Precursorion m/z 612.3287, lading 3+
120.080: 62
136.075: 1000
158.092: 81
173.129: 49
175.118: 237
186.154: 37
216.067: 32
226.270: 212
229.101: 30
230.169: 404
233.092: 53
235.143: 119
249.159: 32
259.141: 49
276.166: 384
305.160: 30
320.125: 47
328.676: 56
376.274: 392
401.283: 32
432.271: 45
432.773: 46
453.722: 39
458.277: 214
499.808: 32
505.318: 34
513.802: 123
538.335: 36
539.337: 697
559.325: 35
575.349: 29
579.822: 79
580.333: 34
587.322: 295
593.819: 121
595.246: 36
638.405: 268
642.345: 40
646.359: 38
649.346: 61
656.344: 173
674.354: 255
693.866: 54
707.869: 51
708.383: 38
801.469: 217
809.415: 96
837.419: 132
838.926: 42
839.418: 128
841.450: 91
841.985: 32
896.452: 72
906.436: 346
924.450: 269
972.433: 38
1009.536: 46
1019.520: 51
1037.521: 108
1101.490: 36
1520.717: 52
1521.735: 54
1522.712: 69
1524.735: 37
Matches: {"[TMT6plex]-FK[TMT6plex]EYC[Carbamidomethyl]PMVFR": "99%"}
Mods: a TMT 6/10/11-plex tag on the N-terminus, a TMT 6/10/11-plex tag on K2 and carbamidomethylation on C5
Molecular formula: C80[13C]8H133N17[15N]2O19S2
Calculated monoisotopic mass: 1833.9676 Da
Precursor error: -1.8 ppm
Intensity explained: 29%
Cleavages seen: 7 of 9
Precursor neutral mass: 1833.964 Da
Peak assignments: 120.080 imm F, 136.075 imm Y, 158.092 y(1)-NH3, 175.118 y(1), 230.169 cleaved tag, 305.160 y(2)-NH3, 432.271 b(3)++, 432.773 b(3)++ 13C, 513.802 b(4)++, 593.819 b(5)++, 642.345 b(6)++, 649.346 y(5), 707.869 b(7)++, 972.433 y(7), 1101.490 y(8)

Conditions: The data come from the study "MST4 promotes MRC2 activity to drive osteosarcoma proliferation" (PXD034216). The sample was prepared from Homo sapiens. Proteins were digested with trypsin. The fragmentation method was HCD, and the measurements were made on Orbitrap Fusion.